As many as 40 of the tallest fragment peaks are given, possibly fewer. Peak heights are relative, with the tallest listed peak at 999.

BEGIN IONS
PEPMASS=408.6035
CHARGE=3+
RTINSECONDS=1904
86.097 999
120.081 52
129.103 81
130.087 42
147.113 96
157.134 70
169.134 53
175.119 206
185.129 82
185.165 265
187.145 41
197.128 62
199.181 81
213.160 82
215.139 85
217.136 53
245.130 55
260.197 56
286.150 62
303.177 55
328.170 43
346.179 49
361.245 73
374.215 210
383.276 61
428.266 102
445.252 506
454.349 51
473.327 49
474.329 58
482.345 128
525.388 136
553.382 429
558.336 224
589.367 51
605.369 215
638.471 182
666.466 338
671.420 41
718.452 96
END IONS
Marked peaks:
ion	m/z
y1 +R	175.119
y2 +Q	303.177
y3 +A	374.215
y4 +A	445.252
y5 +L	558.336
y6 +L	671.420
b3 +RIL	383.276
b4 +V	482.345
b5 +A	553.382
b6 +L	666.466
y2-17	286.150
a4	454.349
a5	525.388
a6	638.471
internal AL-28	157.134
internal AL	185.129
internal LV-28	185.165
internal LV	213.160
imm. L/I	86.097
Ranking:
- RILVALLAAQR (firm, 99%)
PTMs: none
Molecular formula: C55H102N18O13
Theoretical neutral mass: 1222.7874 Da
Error: +1.1 ppm
Bonds covered: 8 of 10
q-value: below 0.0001
From protein: Annexin (EmuJ_000041200, A0A087VWP5)
Location: 166-176
Organism: Echinococcus multilocularis
Precursor neutral mass: 1222.789 Da
Residues whose order the peaks leave open: R1-L3

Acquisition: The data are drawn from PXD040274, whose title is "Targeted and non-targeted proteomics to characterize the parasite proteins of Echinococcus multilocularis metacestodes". The sample originates from Echinococcus multilocularis. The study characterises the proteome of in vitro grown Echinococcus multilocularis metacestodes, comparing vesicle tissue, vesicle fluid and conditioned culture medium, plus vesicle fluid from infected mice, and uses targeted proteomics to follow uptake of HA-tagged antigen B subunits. Experimental condition: material: metacestode vesicle tissue; method: nanoLC C18, Q Exactive, data-dependent label-free. Proteolysis was carried out with trypsin. Fragmented using HCD.